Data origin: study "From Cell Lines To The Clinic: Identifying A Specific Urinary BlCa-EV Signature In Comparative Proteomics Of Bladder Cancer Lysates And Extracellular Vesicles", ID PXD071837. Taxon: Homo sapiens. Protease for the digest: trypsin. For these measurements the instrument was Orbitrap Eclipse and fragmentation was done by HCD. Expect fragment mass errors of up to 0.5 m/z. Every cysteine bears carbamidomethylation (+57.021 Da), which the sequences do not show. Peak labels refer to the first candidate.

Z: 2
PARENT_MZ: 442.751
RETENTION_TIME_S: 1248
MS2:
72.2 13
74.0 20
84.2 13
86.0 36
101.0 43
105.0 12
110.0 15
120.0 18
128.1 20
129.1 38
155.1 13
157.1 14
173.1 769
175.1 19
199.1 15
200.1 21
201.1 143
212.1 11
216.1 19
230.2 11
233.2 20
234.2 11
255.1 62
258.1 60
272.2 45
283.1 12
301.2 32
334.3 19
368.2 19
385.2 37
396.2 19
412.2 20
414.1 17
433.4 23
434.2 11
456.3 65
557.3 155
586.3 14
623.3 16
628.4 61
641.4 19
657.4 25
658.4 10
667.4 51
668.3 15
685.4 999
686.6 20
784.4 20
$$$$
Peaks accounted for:
mz,ion
101.0,a2+
200.1,b3+
456.3,y4-NH3+
667.4,y6-H2O+
668.3,y6-H2O+ 13C
685.4,y6+
686.6,y6+ 13C
Candidate: GAADPVARK
P(correct): 40%
Other contenders: anything else (60%)
Neutral mass: 883.487 Da